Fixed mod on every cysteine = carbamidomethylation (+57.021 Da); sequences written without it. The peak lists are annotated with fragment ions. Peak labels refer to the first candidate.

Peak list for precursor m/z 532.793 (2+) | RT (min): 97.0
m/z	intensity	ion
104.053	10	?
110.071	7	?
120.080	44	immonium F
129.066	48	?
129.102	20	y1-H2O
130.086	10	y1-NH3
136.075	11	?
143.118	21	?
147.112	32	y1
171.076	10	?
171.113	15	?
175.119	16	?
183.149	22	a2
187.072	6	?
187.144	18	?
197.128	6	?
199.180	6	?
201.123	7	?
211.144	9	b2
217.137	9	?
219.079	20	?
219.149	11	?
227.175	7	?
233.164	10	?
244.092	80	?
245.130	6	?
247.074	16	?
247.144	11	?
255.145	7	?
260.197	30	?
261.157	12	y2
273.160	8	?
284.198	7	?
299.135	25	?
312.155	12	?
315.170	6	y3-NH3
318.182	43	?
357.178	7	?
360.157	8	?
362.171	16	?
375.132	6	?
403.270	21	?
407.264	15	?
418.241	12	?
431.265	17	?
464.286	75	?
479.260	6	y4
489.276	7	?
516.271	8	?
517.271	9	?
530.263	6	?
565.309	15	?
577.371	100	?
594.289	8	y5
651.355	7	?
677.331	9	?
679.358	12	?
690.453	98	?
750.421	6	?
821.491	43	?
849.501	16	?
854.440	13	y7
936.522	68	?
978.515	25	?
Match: PLFLDFANK
Est. probability: 75%

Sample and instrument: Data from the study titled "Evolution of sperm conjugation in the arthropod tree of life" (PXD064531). The sample: organism: Cuerna striata; material: spermatostyles (pooled from several males); extract: SDS-PAGE gel slice, in-gel tryptic digest; fraction: gel slice 2. Protein cleavage by trypsin. Tandem mass spectra were obtained on Orbitrap Fusion Lumos.